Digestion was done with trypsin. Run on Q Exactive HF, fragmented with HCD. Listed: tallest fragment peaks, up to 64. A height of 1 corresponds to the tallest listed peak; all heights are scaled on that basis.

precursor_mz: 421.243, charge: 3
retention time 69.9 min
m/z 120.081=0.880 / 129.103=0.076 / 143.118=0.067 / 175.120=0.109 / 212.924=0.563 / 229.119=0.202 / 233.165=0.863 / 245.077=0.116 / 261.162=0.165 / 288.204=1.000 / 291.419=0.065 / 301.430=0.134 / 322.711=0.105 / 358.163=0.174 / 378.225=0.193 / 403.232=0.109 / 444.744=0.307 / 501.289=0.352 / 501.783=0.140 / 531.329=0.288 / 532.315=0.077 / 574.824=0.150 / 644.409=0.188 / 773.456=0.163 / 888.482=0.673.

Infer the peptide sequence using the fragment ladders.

The precursor ion at m/z 421.243 carries charge 3+, so its neutral mass is 1260.707 Da.

Start at 19.018 (water plus a proton) and follow the y series from the C-terminus:
y1 175.120: +156.102 = R
y2 288.204: +113.084 = L/I
y3 403.232: +115.028 = D
y4 531.329: +128.097 = K
y5 644.409: +113.080 = L/I
y6 773.456: +129.047 = E
y7 888.482: +115.026 = D
Subtract the last y ion from the whole peptide (MH+): 373.23 = an unresolved gap

Partial sequence: [373.23]DELKDLR. Mass does not tell L from I, so L stands for either.

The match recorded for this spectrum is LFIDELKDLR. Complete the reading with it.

Gap 373.23 -> LFI (373.237)
Total: 1260.708 Da calculated, 1260.707 Da from the precursor.

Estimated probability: 99%
Interpreted peaks:
120.081 F immonium
175.120 y1+
229.119 internal-ID
233.165 a2+
245.077 internal-DE
261.162 b2+
288.204 y2+
322.711 y5++
358.163 internal-IDE
378.225 y6-H2O++
403.232 y3+
444.744 y7++
501.289 y8++
531.329 y4+
574.824 y9++
644.409 y5+
773.456 y6+
888.482 y7+